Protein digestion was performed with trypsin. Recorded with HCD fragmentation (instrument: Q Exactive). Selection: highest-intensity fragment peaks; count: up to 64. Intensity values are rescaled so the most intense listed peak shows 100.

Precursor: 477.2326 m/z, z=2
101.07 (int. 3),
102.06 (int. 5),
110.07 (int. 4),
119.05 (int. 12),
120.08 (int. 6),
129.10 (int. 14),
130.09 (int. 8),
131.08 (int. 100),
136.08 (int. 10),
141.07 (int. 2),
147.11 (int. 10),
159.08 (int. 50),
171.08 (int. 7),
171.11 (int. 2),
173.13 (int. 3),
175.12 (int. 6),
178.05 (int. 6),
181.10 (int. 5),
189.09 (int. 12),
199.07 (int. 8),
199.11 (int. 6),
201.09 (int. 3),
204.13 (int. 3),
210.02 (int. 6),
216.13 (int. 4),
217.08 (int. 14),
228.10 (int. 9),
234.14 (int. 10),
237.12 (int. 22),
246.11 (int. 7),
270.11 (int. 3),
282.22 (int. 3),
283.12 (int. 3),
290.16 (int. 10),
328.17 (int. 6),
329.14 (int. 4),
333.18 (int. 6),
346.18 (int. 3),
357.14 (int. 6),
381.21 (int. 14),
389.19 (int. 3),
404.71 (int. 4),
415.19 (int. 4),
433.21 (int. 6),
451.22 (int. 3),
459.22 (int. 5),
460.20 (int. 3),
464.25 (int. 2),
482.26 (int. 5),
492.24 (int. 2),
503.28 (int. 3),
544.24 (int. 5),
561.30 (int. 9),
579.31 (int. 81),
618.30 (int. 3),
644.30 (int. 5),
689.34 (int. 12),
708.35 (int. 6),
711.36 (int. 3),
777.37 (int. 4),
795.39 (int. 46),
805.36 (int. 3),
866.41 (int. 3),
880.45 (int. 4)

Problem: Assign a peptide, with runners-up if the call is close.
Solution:
* SASEPTFSK, probability 99%

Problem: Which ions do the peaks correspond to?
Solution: 131.08 = a2, 579.31 = y5, 159.08 = b2, 795.39 = y7, 381.21 = y3, 217.08 = int. SE, 129.10 = y1-H2O, 189.09 = int. SE-CO, 290.16 = y5++, 234.14 = y2, 147.11 = y1, 228.10 = b3-H2O, 561.30 = y5-H2O, 130.09 = y1-NH3, 199.07 = int. SE-H2O, 246.11 = b3, 328.17 = int. PTF-H2O, 120.08 = immonium F, 357.14 = b4-H2O, 199.11 = int. PT, 433.21 = int. PTFS, 708.35 = y6, 482.26 = y4, 102.06 = immonium E, 181.10 = int. PT-H2O, 777.37 = y7-H2O, 216.13 = y2-H2O, 346.18 = int. PTF, 389.19 = y7-H2O++, 141.07 = b2-H2O, 464.25 = y4-H2O, 171.11 = int. PT-CO

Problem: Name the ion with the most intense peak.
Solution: The peak at m/z 131.08 comes from a2, that is, the first 2 residues (SA), charge 1+, minus CO.

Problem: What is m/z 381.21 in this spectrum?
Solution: The annotation at m/z 381.21 is y3, which stands for the last 3 residues (FSK), charge 1+.

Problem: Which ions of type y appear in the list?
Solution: y1, y2, y3, y4, y5, y6 and y7.